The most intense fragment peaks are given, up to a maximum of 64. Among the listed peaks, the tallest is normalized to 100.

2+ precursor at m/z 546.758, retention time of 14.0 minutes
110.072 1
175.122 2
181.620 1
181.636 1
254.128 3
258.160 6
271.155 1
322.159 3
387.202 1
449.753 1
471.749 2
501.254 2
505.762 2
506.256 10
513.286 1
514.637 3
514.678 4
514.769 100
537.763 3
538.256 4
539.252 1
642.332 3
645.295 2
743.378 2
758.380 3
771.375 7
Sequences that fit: {"NRIEEEM(+15.99)R": "99%"}
PTMs: oxidation on M7
Theoretical neutral mass: 1091.5030 Da
Matched intensity: 84%
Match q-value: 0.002
Measured neutral mass: 1091.501 Da
Order not fixed by the main ion series: N1-R2, I3-E4
Fragment assignments:
110.072 1 ?
175.122 2 y1
181.620 1 ?
181.636 1 ?
254.128 3 b2-NH3
258.160 6 y2-CH4SO
271.155 1 b2
322.159 3 y2
387.202 1 y3-CH4SO
449.753 1 ?
471.749 2 ?
501.254 2 ?
505.762 2 ?
506.256 10 ?
513.286 1 b4
514.637 3 ?
514.678 4 ?
514.769 100 prec-CH4SO++
537.763 3 prec-H2O++
538.256 4 prec-NH3++
539.252 1 ?
642.332 3 b5
645.295 2 y5-CH4SO
743.378 2 a6
758.380 3 y6-CH4SO
771.375 7 b6

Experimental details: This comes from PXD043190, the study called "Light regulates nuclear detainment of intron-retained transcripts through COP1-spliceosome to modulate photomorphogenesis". Sample from Arabidopsis thaliana. The sample: genotype: DCS3 overexpression (HA tag); treatment: immunoprecipitation bait DCS3 (HA tag). The digest was prepared with trypsin. Mass spectrometer Orbitrap Fusion, fragmentation HCD.